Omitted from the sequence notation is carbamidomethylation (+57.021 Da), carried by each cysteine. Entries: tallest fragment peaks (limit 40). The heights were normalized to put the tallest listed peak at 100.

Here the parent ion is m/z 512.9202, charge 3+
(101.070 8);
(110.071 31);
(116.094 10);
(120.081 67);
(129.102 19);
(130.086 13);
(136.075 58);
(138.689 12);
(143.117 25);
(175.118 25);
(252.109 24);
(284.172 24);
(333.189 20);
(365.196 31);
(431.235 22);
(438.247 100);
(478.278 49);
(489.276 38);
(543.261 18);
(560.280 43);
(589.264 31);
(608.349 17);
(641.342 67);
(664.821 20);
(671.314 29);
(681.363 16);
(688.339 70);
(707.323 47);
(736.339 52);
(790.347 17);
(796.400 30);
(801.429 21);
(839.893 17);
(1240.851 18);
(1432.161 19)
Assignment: KMEEAFLQEQQR
Probability: 0.99
PTMs: none
Molecular formula: C65H105N19O22S
Theoretical neutral mass: 1535.7402 Da
Error: -0.9 ppm
Intensity explained: 35%
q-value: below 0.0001
Observed mass: 1535.739 Da
Order taken from the database: K1-A5
Fragment assignments: 688.339 -> y5 | 120.081 -> immonium F | 736.339 -> b6 | 560.280 -> y4 | 589.264 -> b5 | 671.314 -> y5-NH3 | 175.118 -> y1 | 431.235 -> y3 | 801.429 -> y6 | 543.261 -> y4-NH3 | 101.070 -> immonium Q

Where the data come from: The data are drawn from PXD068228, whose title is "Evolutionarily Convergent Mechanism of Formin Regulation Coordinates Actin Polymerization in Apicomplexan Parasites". Source species: Toxoplasma gondii ME49. Experimental condition: strain: ME49; extract: in-gel tryptic digest. For digestion, trypsin was used. Instrument used: Orbitrap Eclipse.